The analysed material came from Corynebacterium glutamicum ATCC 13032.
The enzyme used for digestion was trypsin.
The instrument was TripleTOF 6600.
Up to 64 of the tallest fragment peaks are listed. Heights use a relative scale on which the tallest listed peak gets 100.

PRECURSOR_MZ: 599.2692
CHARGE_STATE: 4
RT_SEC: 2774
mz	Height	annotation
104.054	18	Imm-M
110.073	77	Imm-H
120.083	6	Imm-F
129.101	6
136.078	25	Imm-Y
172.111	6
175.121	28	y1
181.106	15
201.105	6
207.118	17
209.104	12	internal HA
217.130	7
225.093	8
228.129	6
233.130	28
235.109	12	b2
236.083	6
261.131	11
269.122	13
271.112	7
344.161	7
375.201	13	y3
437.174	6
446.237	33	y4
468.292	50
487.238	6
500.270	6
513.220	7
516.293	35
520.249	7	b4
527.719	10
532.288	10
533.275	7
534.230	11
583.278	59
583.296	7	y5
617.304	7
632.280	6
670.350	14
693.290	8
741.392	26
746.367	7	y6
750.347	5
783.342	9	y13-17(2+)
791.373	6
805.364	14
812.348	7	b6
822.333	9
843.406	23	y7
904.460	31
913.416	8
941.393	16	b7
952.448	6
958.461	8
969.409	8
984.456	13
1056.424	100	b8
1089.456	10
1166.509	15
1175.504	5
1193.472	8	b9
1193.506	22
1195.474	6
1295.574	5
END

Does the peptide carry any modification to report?
Nope.

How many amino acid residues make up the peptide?
It has 19 residues.

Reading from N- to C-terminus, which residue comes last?
Arginine [R].

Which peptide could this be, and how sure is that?
SFEREYEDHMLNPYHAAER - confident

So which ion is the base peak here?
That peak, m/z 1056.424, is b8: the first 8 residues (SFEREYED), charge 1+.